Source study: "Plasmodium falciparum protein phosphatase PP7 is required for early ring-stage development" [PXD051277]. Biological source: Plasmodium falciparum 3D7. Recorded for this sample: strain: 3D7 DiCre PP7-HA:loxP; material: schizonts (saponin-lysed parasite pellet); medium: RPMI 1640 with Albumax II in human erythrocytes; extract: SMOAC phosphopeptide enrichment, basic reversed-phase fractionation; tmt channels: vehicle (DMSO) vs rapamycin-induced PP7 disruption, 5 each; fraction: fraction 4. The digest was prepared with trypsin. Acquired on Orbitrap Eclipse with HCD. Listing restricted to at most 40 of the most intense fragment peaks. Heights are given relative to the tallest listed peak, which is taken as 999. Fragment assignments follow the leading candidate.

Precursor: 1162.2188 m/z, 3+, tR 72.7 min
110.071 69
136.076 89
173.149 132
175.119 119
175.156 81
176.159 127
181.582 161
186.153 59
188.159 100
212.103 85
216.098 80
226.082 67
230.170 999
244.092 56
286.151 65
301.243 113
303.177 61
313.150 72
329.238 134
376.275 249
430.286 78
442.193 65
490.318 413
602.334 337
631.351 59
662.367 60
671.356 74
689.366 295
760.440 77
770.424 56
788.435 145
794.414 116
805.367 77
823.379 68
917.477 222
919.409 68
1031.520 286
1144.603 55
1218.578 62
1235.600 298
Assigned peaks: 175.119 y1 +R, 303.177 y2 +Q, 631.351 y5 +NTI, 794.414 y6 +Y, 1235.600 y10, 329.238 b1 +(tmt)-V, 430.286 b2 +T, 602.334 b4 +GD, 689.366 b5 +S, 788.435 b6 +V, 917.477 b7 +E, 1031.520 b8 +N, 1144.603 b9 +I, 286.151 y2-NH3, 1218.578 y10-NH3, 671.356 b5-H2O, 770.424 b6-H2O, 301.243 a1, 760.440 a6, 212.103 PN internal, 216.098 TN internal, 226.082 EN-H2O internal, 244.092 EN internal, 313.150 PNT internal, 442.193 PNTE internal, 136.076 Y immonium, 230.170 tag ion
Candidate: (tmt)-VTGDSVENINEQTNNNQYPNTEYNTIQR (probable)
Mods: a TMT 6/10/11-plex tag on the N-terminus
Explained intensity: 71%
Cleavages seen: 13 of 27
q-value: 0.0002
Protein: Merozoite surface protein MSA180 (PF3D7_1014100, Q8IJQ4)
Protein positions: 1075-1102
Precursor neutral mass: 3483.635 Da